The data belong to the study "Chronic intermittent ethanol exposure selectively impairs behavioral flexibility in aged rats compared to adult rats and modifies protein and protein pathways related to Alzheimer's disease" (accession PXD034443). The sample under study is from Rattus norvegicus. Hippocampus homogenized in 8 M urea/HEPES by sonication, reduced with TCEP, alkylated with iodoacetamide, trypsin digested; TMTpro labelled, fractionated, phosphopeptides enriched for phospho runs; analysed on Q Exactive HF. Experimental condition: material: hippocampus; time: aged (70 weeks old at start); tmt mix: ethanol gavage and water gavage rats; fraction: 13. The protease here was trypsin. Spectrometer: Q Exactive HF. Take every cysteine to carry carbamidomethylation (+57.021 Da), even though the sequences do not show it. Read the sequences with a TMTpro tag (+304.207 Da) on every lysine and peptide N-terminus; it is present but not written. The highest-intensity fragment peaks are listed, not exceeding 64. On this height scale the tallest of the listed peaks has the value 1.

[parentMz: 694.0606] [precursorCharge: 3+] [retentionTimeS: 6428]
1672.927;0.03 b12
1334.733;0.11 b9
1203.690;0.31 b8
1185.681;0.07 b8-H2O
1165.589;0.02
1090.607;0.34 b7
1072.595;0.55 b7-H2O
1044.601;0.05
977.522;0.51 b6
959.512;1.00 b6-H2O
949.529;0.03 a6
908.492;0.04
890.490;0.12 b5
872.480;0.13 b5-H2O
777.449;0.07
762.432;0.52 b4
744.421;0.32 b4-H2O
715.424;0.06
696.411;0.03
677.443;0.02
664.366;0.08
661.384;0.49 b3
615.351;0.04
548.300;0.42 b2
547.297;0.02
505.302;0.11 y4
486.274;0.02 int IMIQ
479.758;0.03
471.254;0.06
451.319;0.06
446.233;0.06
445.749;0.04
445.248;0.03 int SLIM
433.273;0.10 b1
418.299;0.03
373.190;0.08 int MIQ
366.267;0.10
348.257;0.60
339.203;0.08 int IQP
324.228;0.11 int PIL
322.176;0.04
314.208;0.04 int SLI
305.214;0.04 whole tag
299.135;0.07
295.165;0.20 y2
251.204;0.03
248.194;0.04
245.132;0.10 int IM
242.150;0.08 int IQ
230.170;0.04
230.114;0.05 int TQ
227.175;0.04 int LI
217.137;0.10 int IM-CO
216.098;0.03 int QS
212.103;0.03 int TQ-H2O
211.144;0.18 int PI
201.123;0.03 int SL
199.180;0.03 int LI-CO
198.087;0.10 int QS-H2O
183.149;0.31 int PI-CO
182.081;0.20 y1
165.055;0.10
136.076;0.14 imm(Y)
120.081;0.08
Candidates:
1. QDLTQSLIMIQPILY, 0.99
PTMs: only the fixed ones
Chemical formula: C89[13C]7H159N19[15N]2O27S
Bonds covered: 13 of 14
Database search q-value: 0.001
Precursor neutral mass: 2079.160 Da